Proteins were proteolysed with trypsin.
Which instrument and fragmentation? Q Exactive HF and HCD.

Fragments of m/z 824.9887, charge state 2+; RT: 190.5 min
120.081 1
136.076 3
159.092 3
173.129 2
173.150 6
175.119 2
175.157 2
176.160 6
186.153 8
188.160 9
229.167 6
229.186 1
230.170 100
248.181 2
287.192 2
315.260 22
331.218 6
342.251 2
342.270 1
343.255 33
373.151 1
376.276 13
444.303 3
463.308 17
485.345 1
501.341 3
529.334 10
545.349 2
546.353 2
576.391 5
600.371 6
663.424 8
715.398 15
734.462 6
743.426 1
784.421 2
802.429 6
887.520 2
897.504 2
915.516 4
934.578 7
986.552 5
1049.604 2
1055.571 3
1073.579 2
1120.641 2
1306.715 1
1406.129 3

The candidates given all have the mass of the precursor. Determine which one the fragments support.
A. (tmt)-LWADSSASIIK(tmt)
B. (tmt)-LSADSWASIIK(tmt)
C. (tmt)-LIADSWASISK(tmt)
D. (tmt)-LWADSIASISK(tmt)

D
Matches (b and y ions) = 10 for A, 3 for B, 10 for C and 17 for D.

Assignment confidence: 99%
Marked peaks:
376.276 y1
463.308 y2
576.391 y3
663.424 y4
734.462 y5
934.578 y7
1049.604 y8
1120.641 y9
1306.715 y10
343.255 b1
529.334 b2
600.371 b3
715.398 b4
802.429 b5
915.516 b6
986.552 b7
1073.579 b8
784.421 b5-H2O
897.504 b6-H2O
1055.571 b8-H2O
315.260 a1
501.341 a2
887.520 a6
373.151 int(WAD)
159.092 imm W
230.170 whole tag